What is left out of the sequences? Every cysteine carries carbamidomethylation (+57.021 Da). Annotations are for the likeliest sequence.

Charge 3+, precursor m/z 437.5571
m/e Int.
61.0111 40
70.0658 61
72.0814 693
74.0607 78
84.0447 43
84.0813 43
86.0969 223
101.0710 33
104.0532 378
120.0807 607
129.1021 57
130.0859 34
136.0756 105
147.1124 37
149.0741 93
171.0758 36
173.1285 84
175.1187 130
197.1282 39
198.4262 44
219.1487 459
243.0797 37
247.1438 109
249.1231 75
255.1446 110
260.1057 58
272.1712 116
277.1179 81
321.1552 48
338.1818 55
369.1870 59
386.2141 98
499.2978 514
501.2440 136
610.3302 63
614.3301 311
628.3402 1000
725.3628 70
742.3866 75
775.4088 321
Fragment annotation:
  147.1124 y1 +K
  74.0607 y1^2
  129.1021 y1-H2O
  130.0859 y1-NH3
  84.0447 E-H2O immonium
  84.0813 K-NH3 immonium
  86.0969 L/I immonium
  136.0756 Y immonium
Possible sequences:
1. TDASLLDRYEK | 0.60
Likely also present: VFEINPR, charge 2, m/z 437.74; its peaks: y1 175.1187, b2 247.1438, y2 272.1712, y3 386.2141, y4 499.2978, y5 628.3402, y6 775.4088

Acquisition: This sample is of Schistosoma mansoni origin. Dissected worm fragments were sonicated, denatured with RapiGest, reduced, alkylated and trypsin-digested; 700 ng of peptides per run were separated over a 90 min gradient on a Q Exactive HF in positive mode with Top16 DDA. The sample: material: esophageal fragment of adult worm; time: adult, 45 days after mouse infection. The sample was digested using trypsin. What were the spectra measured on? Q Exactive HF.